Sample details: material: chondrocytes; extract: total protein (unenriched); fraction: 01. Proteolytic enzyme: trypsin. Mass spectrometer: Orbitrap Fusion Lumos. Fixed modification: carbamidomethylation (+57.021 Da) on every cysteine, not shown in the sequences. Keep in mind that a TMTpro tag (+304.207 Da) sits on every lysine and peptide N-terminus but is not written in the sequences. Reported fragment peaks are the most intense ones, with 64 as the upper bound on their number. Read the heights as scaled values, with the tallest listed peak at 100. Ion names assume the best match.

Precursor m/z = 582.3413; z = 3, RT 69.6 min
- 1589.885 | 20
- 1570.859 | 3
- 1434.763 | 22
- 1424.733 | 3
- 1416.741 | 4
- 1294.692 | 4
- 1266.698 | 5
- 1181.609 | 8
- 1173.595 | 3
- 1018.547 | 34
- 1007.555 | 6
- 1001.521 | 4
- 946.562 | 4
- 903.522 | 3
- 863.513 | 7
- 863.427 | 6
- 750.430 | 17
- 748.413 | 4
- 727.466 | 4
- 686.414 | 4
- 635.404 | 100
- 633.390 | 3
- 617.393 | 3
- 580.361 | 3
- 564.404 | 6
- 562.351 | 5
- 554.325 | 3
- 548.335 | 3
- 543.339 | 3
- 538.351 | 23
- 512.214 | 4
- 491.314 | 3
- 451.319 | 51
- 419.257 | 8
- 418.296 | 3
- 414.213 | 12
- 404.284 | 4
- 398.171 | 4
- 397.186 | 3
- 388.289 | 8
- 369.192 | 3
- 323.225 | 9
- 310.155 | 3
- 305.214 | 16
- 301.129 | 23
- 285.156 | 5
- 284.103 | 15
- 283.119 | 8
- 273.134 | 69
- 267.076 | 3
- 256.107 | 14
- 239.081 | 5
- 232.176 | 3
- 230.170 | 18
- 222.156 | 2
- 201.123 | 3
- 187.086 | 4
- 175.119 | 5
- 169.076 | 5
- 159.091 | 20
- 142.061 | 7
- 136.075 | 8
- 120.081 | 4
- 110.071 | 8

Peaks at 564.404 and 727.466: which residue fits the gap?
The gap comes to 163.062. The residue that fits is tyrosine (Y), residue mass 163.063.

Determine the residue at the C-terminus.
Lysine [K].

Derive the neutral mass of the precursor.
Computed: 1744.002 Da. Method: (m/z − 1.00728) × 3.

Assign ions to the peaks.
451.32 [y1], 564.40 [y2], 727.47 [y3], 903.52 [b5], 1018.55 [b6], 1181.61 [b7], 1294.69 [b8], 1266.70 [y8-H2O], 686.41 [b3-NH3], 1001.52 [b6-NH3], 136.08 [immonium Y], 305.21 [cleaved tag]

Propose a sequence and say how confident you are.
RLEAEDYLK
Confidence in the match: fairly high
Alternative assignments: nothing close